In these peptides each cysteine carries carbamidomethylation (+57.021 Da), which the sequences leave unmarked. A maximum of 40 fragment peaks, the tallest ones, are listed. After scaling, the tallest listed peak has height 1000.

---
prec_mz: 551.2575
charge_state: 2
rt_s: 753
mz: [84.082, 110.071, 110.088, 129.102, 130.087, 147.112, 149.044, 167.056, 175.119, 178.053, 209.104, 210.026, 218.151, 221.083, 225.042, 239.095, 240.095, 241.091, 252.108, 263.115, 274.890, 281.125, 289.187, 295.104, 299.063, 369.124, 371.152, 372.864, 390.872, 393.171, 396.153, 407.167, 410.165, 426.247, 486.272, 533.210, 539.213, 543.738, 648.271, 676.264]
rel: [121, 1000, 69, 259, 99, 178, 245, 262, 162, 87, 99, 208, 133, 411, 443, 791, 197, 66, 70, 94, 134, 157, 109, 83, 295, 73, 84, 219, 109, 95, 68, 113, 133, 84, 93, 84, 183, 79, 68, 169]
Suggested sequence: [Acetyl]-THEEHHAAK [0.99]
Elemental formula: C46H68N16O16; Precursor error: +0.5 ppm; Intensity explained: 41%; Bonds covered: 7 of 8; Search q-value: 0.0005; Protein's organism: Mus musculus
Fragment assignments: 147.112 y(1), 218.151 y(2), 289.187 y(3), 426.247 y(4), 281.125 b(2), 410.165 b(3), 539.213 b(4), 676.264 b(5), 407.167 b(6)^2+, 129.102 y(1)-H2O, 130.087 y(1)-NH3, 263.115 b(2)-H2O, 648.271 a(5), 396.153 int(HEE), 533.210 int(HEEH), 84.082 imm K-NH3, 110.071 imm H

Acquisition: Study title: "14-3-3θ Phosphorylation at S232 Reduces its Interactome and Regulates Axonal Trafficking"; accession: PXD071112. Organism(s): Mus musculus. Recorded for this sample: material: cerebral cortex; genotype: 14-3-3θ S232A knock-in; sex: male; time: 3 months of age; extract: anti-14-3-3θ immunoprecipitation. The proteins underwent trypsin digestion. Instrument: LTQ Orbitrap Velos; fragmentation: HCD.